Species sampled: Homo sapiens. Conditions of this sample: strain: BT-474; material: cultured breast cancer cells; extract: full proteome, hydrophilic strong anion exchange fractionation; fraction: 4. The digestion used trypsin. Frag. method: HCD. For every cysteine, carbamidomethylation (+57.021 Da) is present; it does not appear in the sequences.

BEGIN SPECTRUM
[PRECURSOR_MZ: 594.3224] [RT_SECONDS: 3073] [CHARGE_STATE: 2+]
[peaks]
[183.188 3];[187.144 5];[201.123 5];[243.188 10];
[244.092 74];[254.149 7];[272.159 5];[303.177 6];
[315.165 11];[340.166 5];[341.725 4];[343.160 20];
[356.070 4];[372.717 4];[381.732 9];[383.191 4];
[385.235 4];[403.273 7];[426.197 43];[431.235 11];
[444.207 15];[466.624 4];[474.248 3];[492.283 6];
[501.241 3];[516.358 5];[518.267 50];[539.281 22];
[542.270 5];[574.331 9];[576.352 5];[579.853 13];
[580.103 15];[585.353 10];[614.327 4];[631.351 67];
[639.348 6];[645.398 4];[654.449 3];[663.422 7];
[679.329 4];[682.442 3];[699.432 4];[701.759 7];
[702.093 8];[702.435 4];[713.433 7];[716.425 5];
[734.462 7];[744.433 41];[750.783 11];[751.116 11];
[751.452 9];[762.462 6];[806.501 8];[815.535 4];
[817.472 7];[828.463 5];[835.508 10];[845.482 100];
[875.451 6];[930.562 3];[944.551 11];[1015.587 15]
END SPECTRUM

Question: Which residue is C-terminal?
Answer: Arginine, symbol R.

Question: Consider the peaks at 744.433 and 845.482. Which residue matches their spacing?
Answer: The two peaks differ by 101.049; this matches threonine (T), residue mass 101.048.

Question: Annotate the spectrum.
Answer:
y2: 303.177
y3: 431.235
y4: 518.267
y5: 631.351
y6: 744.433
y6^2: 372.717
y7: 845.482
y8: 944.551
y9: 1015.587
b2: 244.092
b3: 343.160
b4: 444.207
y4-17: 501.241
y5-17: 614.327
y7-17: 828.463
b4-18: 426.197
b5-18: 539.281
a3: 315.165
internal VT: 201.123
internal AVT-18: 254.149
internal AVT: 272.159

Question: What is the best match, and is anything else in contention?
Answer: [Carbamyl]-EAVTILSQQR, almost certain